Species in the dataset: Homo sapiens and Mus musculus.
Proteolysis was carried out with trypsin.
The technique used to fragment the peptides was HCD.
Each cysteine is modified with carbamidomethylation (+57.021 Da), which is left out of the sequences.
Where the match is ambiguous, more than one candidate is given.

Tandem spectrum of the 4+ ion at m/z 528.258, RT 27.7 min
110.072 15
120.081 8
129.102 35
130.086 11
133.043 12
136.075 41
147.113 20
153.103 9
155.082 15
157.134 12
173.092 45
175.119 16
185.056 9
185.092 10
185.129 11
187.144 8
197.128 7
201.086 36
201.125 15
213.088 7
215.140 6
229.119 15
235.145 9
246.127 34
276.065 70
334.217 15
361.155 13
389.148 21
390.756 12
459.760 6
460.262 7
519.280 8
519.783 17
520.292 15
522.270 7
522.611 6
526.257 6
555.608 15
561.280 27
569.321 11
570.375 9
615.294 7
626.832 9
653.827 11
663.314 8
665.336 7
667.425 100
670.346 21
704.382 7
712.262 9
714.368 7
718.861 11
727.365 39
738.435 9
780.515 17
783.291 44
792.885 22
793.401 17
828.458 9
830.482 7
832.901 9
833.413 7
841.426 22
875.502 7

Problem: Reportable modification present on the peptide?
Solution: None.

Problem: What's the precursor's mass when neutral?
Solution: The value is 2109.003 Da, the product of (m/z − 1.00728) and 4.

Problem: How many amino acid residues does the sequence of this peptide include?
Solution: Peptide length = 18 residues.

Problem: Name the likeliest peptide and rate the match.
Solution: AEIDPMNSDVYHHRGQLK [confident, 99%]

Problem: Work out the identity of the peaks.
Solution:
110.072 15 imm(H)
120.081 8 unassigned
129.102 35 y1-H2O+
130.086 11 y1-NH3+
133.043 12 unassigned
136.075 41 imm(Y)
147.113 20 y1+
153.103 9 unassigned
155.082 15 unassigned
157.134 12 unassigned
173.092 45 a2+
175.119 16 unassigned
185.056 9 unassigned
185.092 10 unassigned
185.129 11 unassigned
187.144 8 unassigned
197.128 7 unassigned
201.086 36 b2+
201.125 15 unassigned
213.088 7 unassigned
215.140 6 unassigned
229.119 15 unassigned
235.145 9 unassigned
246.127 34 unassigned
276.065 70 unassigned
334.217 15 unassigned
361.155 13 unassigned
389.148 21 unassigned
390.756 12 unassigned
459.760 6 unassigned
460.262 7 unassigned
519.280 8 unassigned
519.783 17 y8++
520.292 15 unassigned
522.270 7 unassigned
522.611 6 unassigned
526.257 6 b5+
555.608 15 unassigned
561.280 27 y14+++
569.321 11 y9++
570.375 9 unassigned
615.294 7 unassigned
626.832 9 y10++
653.827 11 unassigned
663.314 8 unassigned
665.336 7 unassigned
667.425 100 unassigned
670.346 21 y11++
704.382 7 unassigned
712.262 9 unassigned
714.368 7 unassigned
718.861 11 y12-NH3++
727.365 39 y12++
738.435 9 y6+
780.515 17 unassigned
783.291 44 unassigned
792.885 22 y13++
793.401 17 unassigned
828.458 9 unassigned
830.482 7 unassigned
832.901 9 y14-NH3++
833.413 7 unassigned
841.426 22 y14++
875.502 7 y7+

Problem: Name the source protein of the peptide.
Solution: Mitochondrial import receptor subunit TOM70 (Tomm70, Q9CZW5, Mus musculus), residues 397 to 414; it is shared, with other genes numbering 1.